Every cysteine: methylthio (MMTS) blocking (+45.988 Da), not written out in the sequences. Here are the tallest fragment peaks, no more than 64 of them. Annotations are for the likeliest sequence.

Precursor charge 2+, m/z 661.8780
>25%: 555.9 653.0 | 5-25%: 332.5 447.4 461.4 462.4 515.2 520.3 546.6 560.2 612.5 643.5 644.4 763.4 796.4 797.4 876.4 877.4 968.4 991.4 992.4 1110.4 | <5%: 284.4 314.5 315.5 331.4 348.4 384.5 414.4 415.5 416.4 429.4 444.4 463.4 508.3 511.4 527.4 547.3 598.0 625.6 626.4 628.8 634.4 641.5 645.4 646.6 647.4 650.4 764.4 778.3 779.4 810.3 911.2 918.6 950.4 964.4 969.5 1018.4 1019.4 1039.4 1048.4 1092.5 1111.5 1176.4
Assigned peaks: 332.5 is b7²⁺, 447.4 is y8-H2O²⁺ or y4, 520.3 is y10²⁺, 546.6 is y11-H2O²⁺, 555.9 is y11²⁺, 560.2 is y5, 653.0 is precursor-H2O²⁺, 763.4 is b8, 764.4 is b8 13C, 796.4 is y7, 797.4 is y7 13C, 876.4 is b9, 877.4 is b9 13C, 950.4 is y9-H2O, 968.4 is y9, 969.5 is y9 13C, 991.4 is b10, 992.4 is b10 13C, 1039.4 is y10, 1048.4 is b11, 1092.5 is y11-H2O, 1110.4 is y11, 1111.5 is y11 13C
Best hit: VIAAGDHVIN[Deamidated]GKK, 98%
Mods: deamidation on N10; Precursor error: +4.6 ppm; Intensity explained: 64%; Backbone bonds with an ion: 9 of 12; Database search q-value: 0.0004; Protein: RRM domain-containing protein (BEMITA_LOCUS4238, A0A9P0A3G1); Position in protein: 99-111; Organism: Bemisia tabaci; Neutral mass: 1321.741 Da; Stretches of unproven order: V1-I2, G5-D6

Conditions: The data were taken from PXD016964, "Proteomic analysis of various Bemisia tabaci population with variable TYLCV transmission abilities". The sample derives from Bemisia tabaci. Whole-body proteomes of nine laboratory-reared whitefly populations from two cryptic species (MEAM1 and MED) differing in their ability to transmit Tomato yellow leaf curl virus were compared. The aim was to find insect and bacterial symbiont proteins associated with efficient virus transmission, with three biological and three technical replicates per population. Experimental condition: material: whole adult insects; medium: cotton seedlings. The proteins were cleaved with trypsin. The experiment used LTQ Orbitrap Velos as its mass spectrometer. MS2 resolution: low (0.5 m/z tolerance).